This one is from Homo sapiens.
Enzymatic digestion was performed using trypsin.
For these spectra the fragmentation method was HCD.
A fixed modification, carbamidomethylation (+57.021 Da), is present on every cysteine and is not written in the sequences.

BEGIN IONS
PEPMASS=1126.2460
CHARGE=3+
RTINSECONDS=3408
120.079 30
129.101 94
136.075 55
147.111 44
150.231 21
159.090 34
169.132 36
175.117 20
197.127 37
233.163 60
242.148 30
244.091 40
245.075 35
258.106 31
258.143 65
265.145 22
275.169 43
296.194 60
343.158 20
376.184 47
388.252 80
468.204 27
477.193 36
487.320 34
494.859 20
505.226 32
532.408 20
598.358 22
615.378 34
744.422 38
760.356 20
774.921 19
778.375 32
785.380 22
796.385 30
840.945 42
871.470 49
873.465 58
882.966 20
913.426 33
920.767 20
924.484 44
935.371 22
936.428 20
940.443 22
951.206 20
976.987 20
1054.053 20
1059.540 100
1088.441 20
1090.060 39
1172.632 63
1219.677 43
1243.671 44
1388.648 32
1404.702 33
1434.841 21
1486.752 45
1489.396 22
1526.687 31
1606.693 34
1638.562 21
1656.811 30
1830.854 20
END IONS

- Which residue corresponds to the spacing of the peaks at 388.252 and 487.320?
  The observed gap, 99.068, agrees with the residue mass of valine (V), 99.068.

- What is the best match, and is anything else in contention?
  1. LFDEKYKPVVLTDDQVDQALWEEQVLQK 99%

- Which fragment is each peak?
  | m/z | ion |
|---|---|
| 1059.540 | y8 |
| 129.101 | y1-H2O |
| 388.252 | y3 |
| 258.143 | y2-NH3 |
| 1172.632 | y9 |
| 296.194 | int(PVV) |
| 233.163 | a2 |
| 873.465 | y7 |
| 136.075 | Imm-Y |
| 376.184 | b3 |
| 1486.752 | y12 |
| 147.111 | y1 |
| 1243.671 | y10 |
| 924.484 | b7 |
| 1219.677 | b10 |
| 275.169 | y2 |
| 244.091 | int(DQ) |
| 744.422 | y6 |
| 197.127 | int(PV) |
| 169.132 | int(PV-CO) |
| 245.075 | int(DE) |
| 615.378 | y5 |
| 159.090 | Imm-W |
| 487.320 | y4 |
| 505.226 | b4 |
| 778.375 | b6-H2O |
| 258.106 | int(EQ) |
| 242.148 | int(LQ) |
| 796.385 | b6 |
| 120.079 | Imm-F |
| 598.358 | y5-NH3 |
| 343.158 | int(DQV) |
| 774.921 | b13 2+ |

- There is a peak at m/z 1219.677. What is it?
  That's b10 at m/z 1219.677, in other words the first 10 residues (LFDEKYKPVV), charge 1+.